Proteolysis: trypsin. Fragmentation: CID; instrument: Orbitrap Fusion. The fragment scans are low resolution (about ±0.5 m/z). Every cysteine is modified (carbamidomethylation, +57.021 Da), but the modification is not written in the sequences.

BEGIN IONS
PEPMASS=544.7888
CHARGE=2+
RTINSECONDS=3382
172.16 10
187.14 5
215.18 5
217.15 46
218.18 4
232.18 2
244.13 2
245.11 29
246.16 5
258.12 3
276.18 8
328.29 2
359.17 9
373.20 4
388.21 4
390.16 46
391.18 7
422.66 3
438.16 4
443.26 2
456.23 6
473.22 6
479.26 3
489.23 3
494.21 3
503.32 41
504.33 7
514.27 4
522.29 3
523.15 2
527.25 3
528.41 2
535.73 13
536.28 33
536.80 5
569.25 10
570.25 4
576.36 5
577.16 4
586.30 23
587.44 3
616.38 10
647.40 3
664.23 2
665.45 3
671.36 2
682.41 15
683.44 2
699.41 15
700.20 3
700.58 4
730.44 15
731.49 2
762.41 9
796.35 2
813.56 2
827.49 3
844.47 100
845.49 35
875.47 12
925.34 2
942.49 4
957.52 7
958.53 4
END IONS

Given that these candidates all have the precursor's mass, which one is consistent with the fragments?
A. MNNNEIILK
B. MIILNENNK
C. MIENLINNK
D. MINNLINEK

D, which is MINNLINEK. Matched b and y ions by option: 7 for A, 8 for B, 6 for C and 16 for D.

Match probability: 0.99
Peaks accounted for:
| m/z | ion |
|---|---|
| 276.18 | y2 |
| 390.16 | y3 |
| 503.32 | y4 |
| 616.38 | y5 |
| 730.44 | y6 |
| 844.47 | y7 |
| 957.52 | y8 |
| 479.26 | y8++ |
| 245.11 | b2 |
| 359.17 | b3 |
| 473.22 | b4 |
| 586.30 | b5 |
| 699.41 | b6 |
| 813.56 | b7 |
| 942.49 | b8 |
| 258.12 | y2-H2O |
| 373.20 | y3-NH3 |
| 827.49 | y7-NH3 |
| 456.23 | b4-NH3 |
| 569.25 | b5-NH3 |
| 682.41 | b6-NH3 |
| 796.35 | b7-NH3 |
| 217.15 | a2 |
| 671.36 | a6 |
| 536.28 | p-H2O++ |
| 391.18 | y3 isotope |
| 504.33 | y4 isotope |
| 570.25 | b5-NH3 isotope |
| 587.44 | b5 isotope |
| 683.44 | b6-NH3 isotope |
| 731.49 | y6 isotope |
| 845.49 | y7 isotope |
| 958.53 | y8 isotope |